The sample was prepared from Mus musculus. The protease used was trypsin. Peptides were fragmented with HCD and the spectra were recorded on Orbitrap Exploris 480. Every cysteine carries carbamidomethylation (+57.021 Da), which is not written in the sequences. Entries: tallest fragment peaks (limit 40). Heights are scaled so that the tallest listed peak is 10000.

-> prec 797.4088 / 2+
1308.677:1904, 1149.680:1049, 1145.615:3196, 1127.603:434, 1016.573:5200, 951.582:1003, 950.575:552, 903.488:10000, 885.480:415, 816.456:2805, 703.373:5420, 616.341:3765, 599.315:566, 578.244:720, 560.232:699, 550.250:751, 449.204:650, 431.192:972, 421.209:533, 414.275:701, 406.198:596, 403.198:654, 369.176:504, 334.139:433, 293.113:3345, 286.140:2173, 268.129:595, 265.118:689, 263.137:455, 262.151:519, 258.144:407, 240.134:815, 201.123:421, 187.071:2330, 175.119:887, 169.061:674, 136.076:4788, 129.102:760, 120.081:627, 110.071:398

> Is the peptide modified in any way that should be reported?
None to report.

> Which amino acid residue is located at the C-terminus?
That is arginine (R).

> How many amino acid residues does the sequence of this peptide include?
Number of residues: 15.

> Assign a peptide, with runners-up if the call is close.
EGVYEISLSPTGVSR (very strong, 99%)

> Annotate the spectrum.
{"175.119": "y1", "262.151": "y2", "616.341": "y6", "703.373": "y7", "816.456": "y8", "903.488": "y9", "1016.573": "y10", "1145.615": "y11", "1308.677": "y12", "187.071": "b2", "286.140": "b3", "449.204": "b4", "578.244": "b5", "599.315": "y6-17", "885.480": "y9-18", "1127.603": "y11-18", "169.061": "b2-18", "268.129": "b3-18", "431.192": "b4-18", "560.232": "b5-18", "258.144": "a3", "421.209": "a4", "550.250": "a5", "201.123": "int. IS", "263.137": "int. VY", "265.118": "int. YE-28", "293.113": "int. YE", "406.198": "int. YEI", "136.076": "imm. Y"}

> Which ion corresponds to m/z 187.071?
You are looking at b2 at m/z 187.071, which corresponds to the first 2 residues (EG), charge 1+.

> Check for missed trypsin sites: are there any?
Missed cleavages: none.

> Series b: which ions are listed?
b2, b3, b4 and b5.

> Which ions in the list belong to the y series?
y1, y2, y6, y7, y8, y9, y10, y11 and y12.